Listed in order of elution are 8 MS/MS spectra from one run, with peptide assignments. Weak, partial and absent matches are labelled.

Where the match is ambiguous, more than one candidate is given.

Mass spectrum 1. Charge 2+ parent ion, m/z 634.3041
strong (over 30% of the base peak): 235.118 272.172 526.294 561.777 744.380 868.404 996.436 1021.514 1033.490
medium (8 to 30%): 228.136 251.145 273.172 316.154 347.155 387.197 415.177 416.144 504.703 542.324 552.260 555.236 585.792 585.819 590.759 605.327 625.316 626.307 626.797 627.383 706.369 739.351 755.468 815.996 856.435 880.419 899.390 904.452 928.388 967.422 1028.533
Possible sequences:
1. PHLGEFEADPR: 65%
Matched peaks:
b(9): 996.436
y(2): 272.172
y(9): 1033.490
b(2): 235.118
y(3): 387.197

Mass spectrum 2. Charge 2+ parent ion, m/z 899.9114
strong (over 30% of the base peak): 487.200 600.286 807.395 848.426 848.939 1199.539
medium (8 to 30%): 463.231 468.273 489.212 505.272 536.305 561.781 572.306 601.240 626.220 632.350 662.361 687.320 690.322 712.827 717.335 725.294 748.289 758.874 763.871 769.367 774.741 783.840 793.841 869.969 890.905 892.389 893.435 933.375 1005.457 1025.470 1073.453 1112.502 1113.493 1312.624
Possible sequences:
1. LEEDISSSMTNSTAASR: 90%
PTMs: none | Chemical formula: C70H119N21O32S
Matched peaks:
b(4): 487.200
y(8): 807.395
b(5): 600.286
y(12): 1199.539
y(10): 1025.470
prec-H2O 2+: 890.905
y(13): 1312.624
b(6): 687.320
y(5): 505.272
y(11): 1112.502

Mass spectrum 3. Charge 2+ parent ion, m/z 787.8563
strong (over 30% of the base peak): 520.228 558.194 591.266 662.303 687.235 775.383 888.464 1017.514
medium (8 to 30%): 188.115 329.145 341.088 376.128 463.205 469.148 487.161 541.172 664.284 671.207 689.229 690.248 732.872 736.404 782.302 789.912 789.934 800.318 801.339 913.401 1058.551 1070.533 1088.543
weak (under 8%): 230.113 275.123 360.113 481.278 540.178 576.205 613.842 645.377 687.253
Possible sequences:
1. C[Carbamidomethyl]N[Ammonia-loss]TQAELLAAGC[Carbamidomethyl]QR: 45%
2. C[Carbamidomethyl]NTQ[Ammonia-loss]AELLAAGC[Carbamidomethyl]QR: 30%
The doubt is over which residue is modified.
Matched peaks (first sequence):
y(6): 662.303
y(7): 775.383
y(5): 591.266
b(6): 687.235
b(5): 558.194
y(9): 1017.514
y(8): 888.464
y(4): 520.228
b(7): 800.318
y(10): 1088.543
b(4)-H2O: 469.148
b(4): 487.161
b(8): 913.401
b(3)-H2O: 341.088
b(7)-H2O: 782.302
y(10)-H2O: 1070.533
int QAE: 329.145
b(5)-NH3: 541.172
y(3): 463.205
b(5)-H2O: 540.178
int TQ: 230.113

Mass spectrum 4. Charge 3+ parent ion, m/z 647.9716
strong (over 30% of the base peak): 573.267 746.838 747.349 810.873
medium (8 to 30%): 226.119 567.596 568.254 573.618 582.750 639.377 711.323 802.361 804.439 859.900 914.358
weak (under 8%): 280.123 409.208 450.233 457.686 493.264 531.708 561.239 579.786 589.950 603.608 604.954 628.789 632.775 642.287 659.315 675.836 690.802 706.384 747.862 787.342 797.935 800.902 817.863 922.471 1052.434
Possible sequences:
1. [Glu->pyro-Glu]-ELPQASGLLHHC[Carbamidomethyl]C[Carbamidomethyl]FYK: 40%
Matched peaks:
y(14) 3+: 573.267
y(12) 2+: 746.838
y(13) 2+: 810.873
y(13)-NH3 2+: 802.361
y(11) 2+: 711.323
y(6): 914.358
y(8) 2+: 582.750
y(6) 2+: 457.686
b(4): 450.233
prec-NH3 3+: 642.287

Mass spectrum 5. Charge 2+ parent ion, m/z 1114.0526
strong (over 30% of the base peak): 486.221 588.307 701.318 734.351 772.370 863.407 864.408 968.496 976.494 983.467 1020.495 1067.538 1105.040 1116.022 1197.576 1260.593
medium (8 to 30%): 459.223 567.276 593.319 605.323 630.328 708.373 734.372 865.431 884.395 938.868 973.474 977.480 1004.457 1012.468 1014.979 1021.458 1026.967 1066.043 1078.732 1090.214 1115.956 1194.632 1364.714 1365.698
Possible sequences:
1. IYTGAVEEPAEVPVPEQGWR: 75%
Matched peaks:
y(6): 772.370
y(8): 968.496
prec-H2O 2+: 1105.040
b(8): 863.407
b(6): 605.323
b(7): 734.372
y(12): 1364.714

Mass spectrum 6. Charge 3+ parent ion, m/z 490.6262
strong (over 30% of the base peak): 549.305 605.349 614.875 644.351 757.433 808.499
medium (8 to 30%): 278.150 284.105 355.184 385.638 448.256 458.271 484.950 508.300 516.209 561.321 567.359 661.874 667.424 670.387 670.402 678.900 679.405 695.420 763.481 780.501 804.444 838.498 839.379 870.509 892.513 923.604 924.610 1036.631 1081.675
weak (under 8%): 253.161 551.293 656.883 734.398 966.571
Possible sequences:
1. LQLRPSLITGIMK: 99%
PTMs: none | Chemical formula: C66H120N18O17S | Peptide ends: one end was not made by the enzyme
Matched peaks:
b(7): 808.499
y(11) 2+: 614.875
y(5): 549.305
y(2): 278.150
y(12)-NH3 2+: 670.387
y(12) 2+ isotope: 679.405
y(12) 2+: 678.900
a(7): 780.501
b(6): 695.420
prec-NH3 3+: 484.950
y(4): 448.256
a(6): 667.424

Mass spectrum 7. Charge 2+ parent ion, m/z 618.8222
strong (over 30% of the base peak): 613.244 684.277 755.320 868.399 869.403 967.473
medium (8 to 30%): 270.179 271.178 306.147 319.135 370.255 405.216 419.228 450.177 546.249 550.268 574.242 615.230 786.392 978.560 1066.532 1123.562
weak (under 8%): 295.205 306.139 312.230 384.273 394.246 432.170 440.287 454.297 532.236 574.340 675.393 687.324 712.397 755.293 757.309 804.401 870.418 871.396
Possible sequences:
1. IGVVIAAYMHY: 99%
PTMs: none | Chemical formula: C59H89N13O14S | Peptide ends: one end was not made by the enzyme
Matched peaks:
y(6): 755.320
y(5): 684.277
y(8): 967.473
y(7) isotope: 869.403
y(7): 868.399
y(4): 613.244
y(2): 319.135
y(10): 1123.562
b(3): 270.179
y(3): 450.177
y(9): 1066.532
int IAAY: 419.228
y(3)-H2O: 432.170

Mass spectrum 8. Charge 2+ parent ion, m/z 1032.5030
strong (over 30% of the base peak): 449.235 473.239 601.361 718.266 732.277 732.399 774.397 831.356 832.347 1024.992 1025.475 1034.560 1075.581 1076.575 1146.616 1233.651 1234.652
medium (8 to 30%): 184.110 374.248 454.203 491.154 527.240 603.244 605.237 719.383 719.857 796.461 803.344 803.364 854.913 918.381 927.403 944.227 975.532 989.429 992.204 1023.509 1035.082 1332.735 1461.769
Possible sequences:
1. LAGDDMEVSATELMNILNK: 90%
PTMs: none | Chemical formula: C86H146N22O32S2 | Peptide ends: one end was not made by the enzyme
Matched peaks:
b(7): 732.277
y(5): 601.361
b(8): 831.356
y(6): 732.399
y(9) isotope: 1076.575
y(9): 1075.581
y(11): 1233.651
y(10): 1146.616
y(13): 1461.769
b(6): 603.244
y(12): 1332.735
b(10): 989.429
b(9): 918.381
a(8): 803.364
prec-H2O 2+: 1023.509

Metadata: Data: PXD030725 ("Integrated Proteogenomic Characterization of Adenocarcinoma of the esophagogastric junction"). Sample source (organism): Homo sapiens. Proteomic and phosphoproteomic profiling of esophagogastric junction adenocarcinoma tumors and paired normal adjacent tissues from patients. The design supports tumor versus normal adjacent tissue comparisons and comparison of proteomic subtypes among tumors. Sample details: material: esophagogastric junction tissue. For digestion, trypsin was used. Acquired on autoflex.